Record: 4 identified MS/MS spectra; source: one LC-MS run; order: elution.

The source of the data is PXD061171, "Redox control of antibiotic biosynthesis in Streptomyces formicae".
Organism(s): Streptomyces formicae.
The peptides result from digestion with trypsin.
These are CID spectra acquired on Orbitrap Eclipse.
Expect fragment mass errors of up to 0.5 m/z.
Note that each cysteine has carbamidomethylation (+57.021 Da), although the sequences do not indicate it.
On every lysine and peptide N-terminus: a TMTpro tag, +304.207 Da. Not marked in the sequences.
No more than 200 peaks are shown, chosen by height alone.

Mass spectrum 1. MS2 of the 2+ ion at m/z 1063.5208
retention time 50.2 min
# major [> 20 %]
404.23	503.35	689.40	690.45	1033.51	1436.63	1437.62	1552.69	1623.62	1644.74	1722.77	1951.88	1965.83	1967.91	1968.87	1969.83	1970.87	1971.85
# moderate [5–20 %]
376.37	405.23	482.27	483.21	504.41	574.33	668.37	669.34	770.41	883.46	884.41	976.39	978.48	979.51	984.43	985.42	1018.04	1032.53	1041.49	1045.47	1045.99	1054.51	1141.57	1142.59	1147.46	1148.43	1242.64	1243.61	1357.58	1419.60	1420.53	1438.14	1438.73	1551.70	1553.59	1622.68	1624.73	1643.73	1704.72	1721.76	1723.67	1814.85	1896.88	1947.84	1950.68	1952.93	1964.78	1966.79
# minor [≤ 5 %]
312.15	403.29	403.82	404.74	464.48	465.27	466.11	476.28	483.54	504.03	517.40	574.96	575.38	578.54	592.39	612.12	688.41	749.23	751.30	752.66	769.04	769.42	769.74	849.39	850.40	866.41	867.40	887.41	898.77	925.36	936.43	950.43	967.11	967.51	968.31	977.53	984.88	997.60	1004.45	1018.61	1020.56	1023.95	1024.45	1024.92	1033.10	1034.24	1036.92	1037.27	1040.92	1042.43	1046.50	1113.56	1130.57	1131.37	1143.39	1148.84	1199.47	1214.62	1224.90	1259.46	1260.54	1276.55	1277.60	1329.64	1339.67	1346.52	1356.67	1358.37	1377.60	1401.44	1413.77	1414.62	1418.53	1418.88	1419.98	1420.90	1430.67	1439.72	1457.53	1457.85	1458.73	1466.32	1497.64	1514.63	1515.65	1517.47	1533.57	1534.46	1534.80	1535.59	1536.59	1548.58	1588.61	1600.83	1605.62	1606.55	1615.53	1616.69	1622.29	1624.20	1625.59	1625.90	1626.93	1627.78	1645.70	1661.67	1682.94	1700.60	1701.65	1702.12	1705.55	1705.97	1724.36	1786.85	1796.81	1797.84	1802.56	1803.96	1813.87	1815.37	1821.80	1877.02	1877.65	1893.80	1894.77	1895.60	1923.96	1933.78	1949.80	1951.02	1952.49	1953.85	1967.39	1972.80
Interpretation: VVADCEYTNTGEGLHR isolated at M+1 (strong, 95%); alternatively VVADCEYTN(deam)TGEGLHR (very weak, 5%)
Deamidation and a 13C precursor both add about 1 Da.
Fragment ions, assuming the first: 376.37 is a1; 404.23 is b1; 482.27 is y4; 483.21 is y4 13C; 503.35 is b2; 574.33 is b3; 668.37 is y6; 669.34 is y6 13C; 689.40 is b4; 690.45 is b4 13C; 769.42 is y7; 849.39 is b5; 866.41 is y8-NH3; 867.40 is y8-NH3 13C; 883.46 is y8; 950.43 is a6; 978.48 is b6; 979.51 is b6 13C; 984.43 is y9; 1130.57 is y10-NH3; 1131.37 is y10-NH3 13C; 1141.57 is b7; 1147.46 is y10; 1242.64 is b8; 1276.55 is y11; 1339.67 is b9-NH3; 1356.67 is b9; 1418.53 is y12-H2O; 1419.60 is y12-NH3; 1436.63 is y12; 1514.63 is b11; 1515.65 is b11 13C; 1551.70 is y13; 1605.62 is y14-NH3; 1606.55 is y14-NH3 13C; 1622.68 is y14; 1643.73 is b12; 1704.72 is y15-NH3; 1705.55 is y15-NH3 13C; 1721.76 is y15; 1796.81 is b14-NH3; 1797.84 is b14-NH3 13C; 1813.87 is b14; 1951.02 is b15

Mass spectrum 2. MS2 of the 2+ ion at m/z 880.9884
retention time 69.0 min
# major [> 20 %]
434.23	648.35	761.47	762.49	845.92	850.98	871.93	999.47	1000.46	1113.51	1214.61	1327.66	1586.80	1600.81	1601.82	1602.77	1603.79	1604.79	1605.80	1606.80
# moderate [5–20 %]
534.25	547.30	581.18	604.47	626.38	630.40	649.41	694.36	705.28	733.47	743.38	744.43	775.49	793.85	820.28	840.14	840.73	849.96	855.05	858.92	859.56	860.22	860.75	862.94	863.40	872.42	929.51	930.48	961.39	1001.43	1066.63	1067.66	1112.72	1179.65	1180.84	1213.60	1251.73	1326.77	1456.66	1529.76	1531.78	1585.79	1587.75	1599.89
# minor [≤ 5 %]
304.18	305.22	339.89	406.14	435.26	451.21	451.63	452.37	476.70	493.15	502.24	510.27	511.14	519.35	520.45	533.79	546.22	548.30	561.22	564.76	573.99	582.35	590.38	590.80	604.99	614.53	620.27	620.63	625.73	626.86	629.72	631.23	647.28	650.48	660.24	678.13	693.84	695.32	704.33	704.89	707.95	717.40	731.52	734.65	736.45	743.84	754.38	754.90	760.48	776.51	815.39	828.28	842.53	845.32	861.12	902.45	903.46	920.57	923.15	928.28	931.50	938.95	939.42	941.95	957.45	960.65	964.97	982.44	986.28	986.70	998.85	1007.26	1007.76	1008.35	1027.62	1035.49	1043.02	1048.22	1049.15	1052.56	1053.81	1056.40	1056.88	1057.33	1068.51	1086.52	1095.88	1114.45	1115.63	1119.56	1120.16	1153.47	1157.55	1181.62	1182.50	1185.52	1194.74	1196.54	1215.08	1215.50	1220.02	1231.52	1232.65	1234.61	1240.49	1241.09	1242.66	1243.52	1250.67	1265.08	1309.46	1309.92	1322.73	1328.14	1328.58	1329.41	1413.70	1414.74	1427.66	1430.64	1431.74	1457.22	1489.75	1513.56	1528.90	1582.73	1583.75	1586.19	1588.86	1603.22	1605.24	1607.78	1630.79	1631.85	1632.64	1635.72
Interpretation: ELTIPAHLAYGDR isolated at M+1 (very strong, 99%)
Fragment ions: 406.14 is a1; 434.23 is b1; 435.26 is b1 13C; 510.27 is y4; 519.35 is a2; 547.30 is b2; 548.30 is b2 13C; 581.18 is y5; 582.35 is y5 13C; 630.40 is b3-H2O; 631.23 is b3-H2O 13C; 648.35 is b3; 694.36 is y6; 733.47 is a4; 743.38 is b4-H2O; 761.47 is b4; 871.93 is prec-H2O++; 929.51 is b6; 982.44 is y9-NH3; 999.47 is y9; 1066.63 is b7; 1112.72 is y10; 1179.65 is b8; 1213.60 is y11; 1250.67 is b9; 1326.77 is y12; 1413.70 is b10; 1585.79 is b12

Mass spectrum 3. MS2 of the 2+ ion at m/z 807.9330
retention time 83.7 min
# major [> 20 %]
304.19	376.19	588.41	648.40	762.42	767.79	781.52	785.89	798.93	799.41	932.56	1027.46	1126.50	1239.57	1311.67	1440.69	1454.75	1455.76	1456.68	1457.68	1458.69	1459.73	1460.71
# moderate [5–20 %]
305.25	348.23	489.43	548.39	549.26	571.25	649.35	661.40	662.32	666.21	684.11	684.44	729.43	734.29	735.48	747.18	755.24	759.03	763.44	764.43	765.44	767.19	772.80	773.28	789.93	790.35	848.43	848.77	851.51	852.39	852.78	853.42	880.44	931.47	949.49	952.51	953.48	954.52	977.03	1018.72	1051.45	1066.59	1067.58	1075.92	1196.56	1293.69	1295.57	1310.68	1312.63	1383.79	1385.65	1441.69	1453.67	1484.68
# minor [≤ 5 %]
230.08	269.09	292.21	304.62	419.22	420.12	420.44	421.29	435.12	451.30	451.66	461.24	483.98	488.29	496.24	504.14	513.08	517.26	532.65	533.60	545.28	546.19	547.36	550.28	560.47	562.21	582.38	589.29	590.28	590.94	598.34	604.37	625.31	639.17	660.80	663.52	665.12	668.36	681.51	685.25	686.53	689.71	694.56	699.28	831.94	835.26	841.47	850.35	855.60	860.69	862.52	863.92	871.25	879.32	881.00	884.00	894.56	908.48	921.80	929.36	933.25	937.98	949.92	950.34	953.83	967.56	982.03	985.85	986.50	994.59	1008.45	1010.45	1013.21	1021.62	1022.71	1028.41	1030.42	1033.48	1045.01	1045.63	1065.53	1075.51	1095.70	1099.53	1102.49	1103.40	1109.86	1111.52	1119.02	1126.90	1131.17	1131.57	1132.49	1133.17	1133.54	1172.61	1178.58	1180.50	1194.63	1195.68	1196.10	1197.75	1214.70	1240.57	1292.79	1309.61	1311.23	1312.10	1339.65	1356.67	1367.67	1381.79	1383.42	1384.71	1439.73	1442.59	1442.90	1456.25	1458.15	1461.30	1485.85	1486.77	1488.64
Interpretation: ALVFLTSCDER (strong, 90%)
Fragment ions: 304.19 is y2; 348.23 is a1; 376.19 is b1; 419.22 is y3; 489.43 is b2; 560.47 is a3; 562.21 is y4-NH3; 588.41 is b3; 589.29 is b3 13C; 666.21 is y5; 735.48 is b4; 767.19 is y6; 798.93 is prec-H2O++; 848.43 is b5; 880.44 is y7; 949.49 is b6; 1010.45 is y8-NH3; 1027.46 is y8; 1028.41 is y8 13C; 1126.50 is y9; 1196.56 is b8; 1197.75 is b8 13C; 1239.57 is y10; 1240.57 is y10 13C; 1293.69 is b9-H2O; 1311.67 is b9; 1440.69 is b10; 1441.69 is b10 13C

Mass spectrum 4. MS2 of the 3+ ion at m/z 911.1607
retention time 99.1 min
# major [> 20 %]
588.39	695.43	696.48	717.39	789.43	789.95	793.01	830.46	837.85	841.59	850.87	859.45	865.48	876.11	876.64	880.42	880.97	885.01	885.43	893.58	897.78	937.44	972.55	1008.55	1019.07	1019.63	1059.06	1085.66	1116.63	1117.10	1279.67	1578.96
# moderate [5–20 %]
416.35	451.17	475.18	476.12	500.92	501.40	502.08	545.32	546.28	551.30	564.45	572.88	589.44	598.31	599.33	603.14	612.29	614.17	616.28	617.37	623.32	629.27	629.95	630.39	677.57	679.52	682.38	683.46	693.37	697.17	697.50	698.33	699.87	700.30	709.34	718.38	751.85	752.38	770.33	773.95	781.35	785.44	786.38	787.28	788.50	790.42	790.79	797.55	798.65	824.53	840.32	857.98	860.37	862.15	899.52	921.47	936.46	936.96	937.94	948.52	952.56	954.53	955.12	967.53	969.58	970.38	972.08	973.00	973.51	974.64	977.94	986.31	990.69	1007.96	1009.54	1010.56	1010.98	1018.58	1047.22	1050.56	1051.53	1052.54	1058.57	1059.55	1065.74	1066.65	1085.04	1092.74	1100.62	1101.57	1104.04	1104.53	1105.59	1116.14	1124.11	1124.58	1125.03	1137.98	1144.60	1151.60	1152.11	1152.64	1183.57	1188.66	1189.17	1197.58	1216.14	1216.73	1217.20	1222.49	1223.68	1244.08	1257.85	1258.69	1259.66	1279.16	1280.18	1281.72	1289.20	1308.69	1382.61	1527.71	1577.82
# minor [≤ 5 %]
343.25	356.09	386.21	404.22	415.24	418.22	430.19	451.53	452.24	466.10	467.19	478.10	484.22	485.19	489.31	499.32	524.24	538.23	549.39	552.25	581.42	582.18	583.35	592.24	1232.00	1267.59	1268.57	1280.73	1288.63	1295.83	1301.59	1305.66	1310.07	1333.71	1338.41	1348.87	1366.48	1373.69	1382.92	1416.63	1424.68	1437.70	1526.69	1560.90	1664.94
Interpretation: LAVPVM(ox)AAALDEEGAIAATAEQLR isolated at M+1 (strong, 90%)
Fragment ions: 416.35 is y3; 418.22 is b1; 489.31 is b2; 545.32 is y4; 588.39 is b3; 589.44 is b3 13C; 598.31 is y5-H2O; 616.28 is y5; 717.39 is y6; 718.38 is y6 13C; 788.50 is y7; 859.45 is y8; 860.37 is y8 13C; 954.53 is y9-H2O; 972.08 is b17++; 972.55 is y9; 1100.62 is y11; 1144.60 is b9; 1257.85 is b10